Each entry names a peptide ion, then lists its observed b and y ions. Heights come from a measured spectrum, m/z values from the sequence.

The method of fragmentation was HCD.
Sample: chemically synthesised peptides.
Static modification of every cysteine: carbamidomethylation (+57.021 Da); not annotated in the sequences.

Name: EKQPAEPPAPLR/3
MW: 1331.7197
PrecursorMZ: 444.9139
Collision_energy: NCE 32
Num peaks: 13
175.1190 80 y1
193.1315 20 y3^2+
258.1448 30 b2
277.1765 200 y5^2+
325.7029 490 y6^2+
385.2558 220 y3
386.2034 90 b3
456.2929 120 y4
483.2562 20 b4
553.3456 999 y5
650.3984 420 y6
683.3359 90 b6
779.4410 20 y7

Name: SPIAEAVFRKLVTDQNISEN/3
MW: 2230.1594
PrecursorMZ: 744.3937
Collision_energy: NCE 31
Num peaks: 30
133.0608 999 y1
185.0921 310 b2
262.1034 170 y2
298.1761 260 b3
349.1354 240 y3
369.2133 220 b4
462.2195 30 y4
498.2558 160 b5
550.3166 20 b10^2+
569.2930 180 b6
606.8586 30 b11^2+
656.3928 60 b12^2+
668.3614 120 b7
706.9166 30 b13^2+
764.4301 110 b14^2+
815.4298 50 b8
828.4594 130 b15^2+
867.4626 20 y15^2+
885.4809 539 b16^2+
931.9839 30 y16^2+
942.0229 170 b17^2+
967.5025 130 y17^2+
971.5309 100 b9
985.5389 90 b18^2+
1024.0446 60 y18^2+
1050.0602 100 b19^2+
1099.6259 30 b10
1212.7100 40 b11
1311.7783 60 b12
1527.8529 30 b14

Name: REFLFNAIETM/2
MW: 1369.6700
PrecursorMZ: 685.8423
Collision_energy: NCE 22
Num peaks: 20
150.0583 220 y1
251.1060 819 y2
380.1486 270 y3
404.2110 40 b6^2+
433.2194 30 b3
439.7296 290 b7^2+
493.2327 70 y4
496.2716 250 b8^2+
546.3035 100 b4
560.7929 440 b9^2+
564.2698 30 y5
611.3168 390 b10^2+
678.3127 40 y6
693.3719 110 b5
807.4148 110 b6
825.3811 30 y7
878.4519 549 b7
991.5359 859 b8
1120.5786 999 b9
1221.6262 140 b10

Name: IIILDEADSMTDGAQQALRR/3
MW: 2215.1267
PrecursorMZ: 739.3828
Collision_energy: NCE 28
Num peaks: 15
175.1190 20 y1
227.1754 490 b2
340.2595 150 b3
450.2621 90 y8^2+
453.3435 20 b4
623.8197 10 y11^2+
667.3357 170 y12^2+
724.8492 100 y13^2+
760.3677 180 y14^2+
824.8890 230 y15^2+
882.4025 719 y16^2+
899.5170 60 y8
938.9445 739 y17^2+
995.4866 999 y18^2+
1052.0286 50 y19^2+

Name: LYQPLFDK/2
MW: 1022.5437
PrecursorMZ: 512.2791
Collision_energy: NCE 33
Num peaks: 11
147.1128 170 y1
262.1397 230 y2
277.1547 200 b2
310.1761 20 y5^2+
405.2133 40 b3
409.2082 390 y3
502.2660 20 b4
522.2922 130 y4
619.3450 999 y5
747.4036 100 y6
910.4669 140 y7

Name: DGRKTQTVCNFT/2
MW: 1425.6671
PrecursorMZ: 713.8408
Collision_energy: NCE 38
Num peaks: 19
120.0655 430 y1
173.0557 70 b2
267.1339 799 y2
329.1568 539 b3
343.6826 100 b6^2+
381.1768 100 y3
394.2065 300 b7^2+
443.7407 340 b8^2+
457.2518 310 b4
523.7560 340 b9^2+
541.2075 100 y4
549.7661 140 y9^2+
558.2994 310 b5
580.7775 480 b10^2+
686.3580 779 b6
787.4057 829 b7
886.4741 999 b8
1046.5048 360 b9
1160.5477 529 b10

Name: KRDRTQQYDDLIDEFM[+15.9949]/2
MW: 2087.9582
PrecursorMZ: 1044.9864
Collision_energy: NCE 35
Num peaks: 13
166.0532 190 y1
285.2033 40 b2
313.1216 130 y2
400.2303 130 b3
538.7834 30 b8^2+
556.3314 30 b4
596.2969 579 b9^2+
653.8104 999 b10^2+
710.3524 100 b11^2+
766.8944 80 b12^2+
824.4079 679 b13^2+
888.9292 130 b14^2+
962.4634 30 b15^2+

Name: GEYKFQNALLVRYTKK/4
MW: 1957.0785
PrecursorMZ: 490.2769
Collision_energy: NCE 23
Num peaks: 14
147.1128 30 y1
187.0713 180 b2
397.7478 10 y6^2+
434.2034 20 b7^2+
454.2898 80 y7^2+
469.7220 20 b8^2+
510.8318 170 y8^2+
536.9910 90 y13^3+
546.3504 70 y9^2+
591.3455 999 y14^3+
603.3719 90 y10^2+
634.3596 10 y15^3+
740.9354 70 y12^2+
753.3566 10 b6

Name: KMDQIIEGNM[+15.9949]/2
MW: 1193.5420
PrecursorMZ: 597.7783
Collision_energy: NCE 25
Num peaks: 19
166.0532 719 y1
260.1427 40 b2
280.0962 240 y2
337.1176 480 y3
365.2018 30 b6^2+
375.1697 70 b3
429.7231 60 b7^2+
466.1602 490 y4
503.2282 100 b4
515.2553 20 b9^2+
579.2443 370 y5
616.3123 579 b5
692.3284 60 y6
729.3964 999 b6
820.3869 20 y7
858.4390 599 b7
915.4604 150 b8
935.4139 10 y8
1029.5034 280 b9

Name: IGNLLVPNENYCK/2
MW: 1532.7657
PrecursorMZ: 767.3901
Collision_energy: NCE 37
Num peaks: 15
147.1128 30 y1
171.1128 110 b2
285.1557 999 b3
307.1435 220 y2
398.2398 300 b4
462.6976 20 y7^2+
470.2068 140 y3
511.3239 60 b5
584.2497 160 y4
610.3923 10 b6
713.2923 90 y5
827.3352 80 y6
924.3880 739 y7
1023.4564 150 y8
1136.5405 40 y9